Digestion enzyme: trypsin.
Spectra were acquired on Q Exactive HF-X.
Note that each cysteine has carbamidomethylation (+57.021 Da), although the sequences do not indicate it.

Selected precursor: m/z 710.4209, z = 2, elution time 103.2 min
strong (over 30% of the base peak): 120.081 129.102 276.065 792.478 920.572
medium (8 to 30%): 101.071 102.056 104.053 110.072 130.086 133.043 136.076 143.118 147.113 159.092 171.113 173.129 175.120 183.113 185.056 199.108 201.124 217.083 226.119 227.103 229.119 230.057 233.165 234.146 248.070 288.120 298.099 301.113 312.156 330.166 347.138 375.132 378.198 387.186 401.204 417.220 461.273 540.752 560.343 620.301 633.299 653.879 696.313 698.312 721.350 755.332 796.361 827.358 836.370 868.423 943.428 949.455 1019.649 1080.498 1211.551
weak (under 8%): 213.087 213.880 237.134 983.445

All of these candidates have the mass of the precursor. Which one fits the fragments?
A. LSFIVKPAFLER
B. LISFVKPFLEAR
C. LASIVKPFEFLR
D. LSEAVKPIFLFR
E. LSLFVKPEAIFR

D (LSEAVKPIFLFR).

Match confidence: secure, 99%
Labelled peaks: y(1) at 175.120; y(6) at 792.478; y(7) at 920.572; y(8) at 1019.649; y(11)^2 at 653.879; b(2) at 201.124; b(3) at 330.166; b(4) at 401.204; b(2)-18 at 183.113; b(3)-18 at 312.156; a(2) at 173.129; int(SEA) at 288.120; int(SEAV) at 387.186; imm E at 102.056; imm F at 120.081